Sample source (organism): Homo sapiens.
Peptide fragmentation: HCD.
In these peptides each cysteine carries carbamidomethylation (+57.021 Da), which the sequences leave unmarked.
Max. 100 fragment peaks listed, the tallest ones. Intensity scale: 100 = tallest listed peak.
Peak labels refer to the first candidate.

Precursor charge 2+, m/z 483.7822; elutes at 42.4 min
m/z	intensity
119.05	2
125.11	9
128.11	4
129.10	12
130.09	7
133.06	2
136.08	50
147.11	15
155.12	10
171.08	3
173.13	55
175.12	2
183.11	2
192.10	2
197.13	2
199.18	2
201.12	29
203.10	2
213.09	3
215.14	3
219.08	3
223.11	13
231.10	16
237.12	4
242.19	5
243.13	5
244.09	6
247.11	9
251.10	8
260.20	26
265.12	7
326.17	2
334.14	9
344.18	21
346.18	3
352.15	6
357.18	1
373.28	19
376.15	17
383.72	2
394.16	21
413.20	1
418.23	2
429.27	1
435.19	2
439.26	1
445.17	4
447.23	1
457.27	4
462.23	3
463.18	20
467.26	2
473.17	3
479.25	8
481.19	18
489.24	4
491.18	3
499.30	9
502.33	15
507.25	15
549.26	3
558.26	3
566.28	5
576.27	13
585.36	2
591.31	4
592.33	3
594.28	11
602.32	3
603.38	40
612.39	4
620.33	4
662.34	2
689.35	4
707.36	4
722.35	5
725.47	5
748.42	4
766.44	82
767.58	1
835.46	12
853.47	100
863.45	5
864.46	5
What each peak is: 129.10: y1-H2O, 130.09: y1-NH3, 136.08: imm Y, 147.11: y1, 173.13: a2, 183.11: b2-H2O, 201.12: b2, 203.10: int. TE-CO, 213.09: int. TE-H2O, 215.14: int. EI-CO, 223.11: int. SY-CO, 231.10: int. TE, 237.12: int. YT-CO, 242.19: y2-H2O, 243.13: int. EI, 247.11: int. YT-H2O, 251.10: int. SY, 260.20: y2, 265.12: int. YT, 326.17: int. TEI-H2O, 334.14: int. SYT-H2O, 344.18: int. TEI, 346.18: b3-H2O, 352.15: int. SYT, 373.28: y3, 376.15: int. YTE-H2O, 383.72: y6++, 394.16: int. YTE, 418.23: y7-H2O++, 447.23: b4-H2O, 457.27: int. TEIL, 481.19: int. SYTE, 502.33: y4, 507.25: int. YTEI, 566.28: a5, 576.27: b5-H2O, 585.36: y5-H2O, 594.28: b5, 603.38: y5, 689.35: b6-H2O, 707.36: b6, 748.42: y6-H2O, 766.44: y6, 835.46: y7-H2O, 853.47: y7
Possible peptides: {"LSYTEILK": 0.99}
Modified residues: none | Explained intensity: 82% | Precursor neutral mass: 965.550 Da | Stretches of unproven order: none